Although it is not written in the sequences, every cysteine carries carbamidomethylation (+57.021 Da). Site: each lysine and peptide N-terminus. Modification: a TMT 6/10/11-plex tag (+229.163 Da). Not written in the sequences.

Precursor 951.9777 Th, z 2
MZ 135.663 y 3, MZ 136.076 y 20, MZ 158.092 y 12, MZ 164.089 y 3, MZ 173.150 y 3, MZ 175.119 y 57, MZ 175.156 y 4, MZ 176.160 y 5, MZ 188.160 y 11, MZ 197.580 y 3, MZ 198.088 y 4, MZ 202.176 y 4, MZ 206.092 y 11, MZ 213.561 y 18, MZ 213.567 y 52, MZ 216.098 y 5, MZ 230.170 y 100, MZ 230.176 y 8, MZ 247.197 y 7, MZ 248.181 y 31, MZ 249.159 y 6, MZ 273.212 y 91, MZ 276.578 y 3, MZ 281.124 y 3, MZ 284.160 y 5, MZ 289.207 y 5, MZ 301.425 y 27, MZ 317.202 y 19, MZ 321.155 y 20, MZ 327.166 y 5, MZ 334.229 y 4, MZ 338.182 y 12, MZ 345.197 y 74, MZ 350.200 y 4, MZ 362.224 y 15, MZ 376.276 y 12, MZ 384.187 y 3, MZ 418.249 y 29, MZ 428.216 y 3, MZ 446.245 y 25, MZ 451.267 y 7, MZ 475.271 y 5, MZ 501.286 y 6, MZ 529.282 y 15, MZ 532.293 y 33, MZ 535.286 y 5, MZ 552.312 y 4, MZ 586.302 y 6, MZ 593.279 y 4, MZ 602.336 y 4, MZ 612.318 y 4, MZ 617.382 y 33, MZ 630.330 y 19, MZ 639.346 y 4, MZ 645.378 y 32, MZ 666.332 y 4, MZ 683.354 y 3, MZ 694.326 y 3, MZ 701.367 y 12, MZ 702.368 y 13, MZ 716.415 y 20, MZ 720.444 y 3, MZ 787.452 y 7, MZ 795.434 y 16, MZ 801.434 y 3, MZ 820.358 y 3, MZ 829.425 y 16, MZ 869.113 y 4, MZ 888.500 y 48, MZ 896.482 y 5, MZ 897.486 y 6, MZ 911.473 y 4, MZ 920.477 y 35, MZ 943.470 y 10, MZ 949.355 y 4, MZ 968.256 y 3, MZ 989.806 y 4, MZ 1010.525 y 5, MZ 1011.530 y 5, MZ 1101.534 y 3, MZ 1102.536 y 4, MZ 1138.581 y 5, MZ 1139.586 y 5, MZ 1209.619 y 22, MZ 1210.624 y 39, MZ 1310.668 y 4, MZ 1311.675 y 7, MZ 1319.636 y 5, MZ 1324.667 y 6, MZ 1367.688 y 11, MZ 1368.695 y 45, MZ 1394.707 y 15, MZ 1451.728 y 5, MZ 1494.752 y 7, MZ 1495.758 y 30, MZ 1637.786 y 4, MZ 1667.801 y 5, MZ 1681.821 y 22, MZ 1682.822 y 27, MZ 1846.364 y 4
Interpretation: DTM[+15.9949]TAQNTGVSTLYR
Estimated confidence: confident, 99%
Mods: oxidation on M3; Chemical formula: C76[13C]4H132N21[15N]O29S; Theoretical neutral mass: 1901.9356 Da; Precursor error: +2.8 ppm; Protein: Catenin delta-2 (Ctnnd2, O35927); Location: 1133-1147; Neutral mass: 1901.941 Da
Explained peaks: {"imm Y": 136.076, "y1-NH3+": 158.092, "y1+": 175.119, "intact tag": 230.170, "a1+": 317.202, "y2-NH3+": 321.155, "y2+": 338.182, "b1+": 345.197, "a2+": 418.249, "b2+": 446.245, "y3+": 451.267, "b3-CH4SO+": 529.282, "y4-NH3+": 535.286, "y4+": 552.312, "b3+": 593.279, "b4-CH4SO+": 630.330, "y5+": 639.346, "a4+": 666.332, "b4+": 694.326, "b5-CH4SO+": 701.367, "y7+": 795.434, "b6-CH4SO+": 829.425, "y8+": 896.482, "b7-CH4SO+": 943.470, "y9+": 1010.525, "y9+ 13C": 1011.530, "b9-CH4SO+": 1101.534, "b9-CH4SO+ 13C": 1102.536, "y10+": 1138.581, "y10+ 13C": 1139.586, "y11+": 1209.619, "y12+": 1310.668, "y14-CH4SO+": 1494.752}

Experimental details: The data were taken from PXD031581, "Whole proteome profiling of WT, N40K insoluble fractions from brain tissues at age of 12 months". This sample is of Mus musculus origin. Conditions of this sample: run type: fraction series; material: hippocampus; time: 12 months of age; extract: RIPA-insoluble fraction (8 M urea, 2% SDS); tmt mix: wild type and N40K transgenic; fraction: 36. Enzyme used for proteolysis: trypsin. The instrument was Q Exactive HF, and the fragmentation method was HCD.